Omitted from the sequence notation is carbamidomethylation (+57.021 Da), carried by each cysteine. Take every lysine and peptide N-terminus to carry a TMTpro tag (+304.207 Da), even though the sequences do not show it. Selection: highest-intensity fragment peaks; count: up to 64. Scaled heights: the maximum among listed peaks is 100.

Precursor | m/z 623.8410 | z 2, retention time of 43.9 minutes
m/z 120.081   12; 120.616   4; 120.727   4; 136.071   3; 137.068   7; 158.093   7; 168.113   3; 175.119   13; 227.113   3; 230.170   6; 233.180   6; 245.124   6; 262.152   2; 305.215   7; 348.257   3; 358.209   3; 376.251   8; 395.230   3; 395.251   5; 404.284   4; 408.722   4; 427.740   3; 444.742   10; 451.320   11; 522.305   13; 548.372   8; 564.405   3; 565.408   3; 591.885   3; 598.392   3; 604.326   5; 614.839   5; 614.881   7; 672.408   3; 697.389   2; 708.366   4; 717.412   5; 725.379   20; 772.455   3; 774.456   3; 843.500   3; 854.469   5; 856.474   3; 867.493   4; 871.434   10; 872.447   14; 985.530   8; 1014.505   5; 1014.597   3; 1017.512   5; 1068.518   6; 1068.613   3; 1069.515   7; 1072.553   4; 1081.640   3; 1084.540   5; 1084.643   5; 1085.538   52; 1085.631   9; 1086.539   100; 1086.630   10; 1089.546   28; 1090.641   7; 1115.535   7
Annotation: 725.379: b4 | 872.447: b5 | 175.119: y1 | 522.305: y4 | 120.081: imm. F | 871.434: y7 | 985.530: b6 | 376.251: b1 | 305.215: whole tag | 158.093: y1-17 | 245.124: y2-17 | 614.839: precursor-18^2+ | 1072.553: b7 | 708.366: y6 | 358.209: y3-17 | 348.257: a1 | 262.152: y2 | 697.389: a4
Suggested sequence: AYGEFLSR
Posterior probability: 99%
Modified residues: only the fixed ones | Molecular formula: C51[13C]7H88N12[15N]2O16 | Calculated monoisotopic mass: 1245.6678 Da | Precursor error: -0.3 ppm | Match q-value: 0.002 | Species: Mus musculus | Neutral mass: 1245.667 Da

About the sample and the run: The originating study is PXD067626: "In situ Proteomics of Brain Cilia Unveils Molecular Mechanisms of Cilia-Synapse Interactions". Sample species: Mus musculus. Sample details: extract: streptavidin-enriched biotinylated proteins; fraction: fraction 7. The digesting enzyme was trypsin. The spectra were recorded with HCD fragmentation.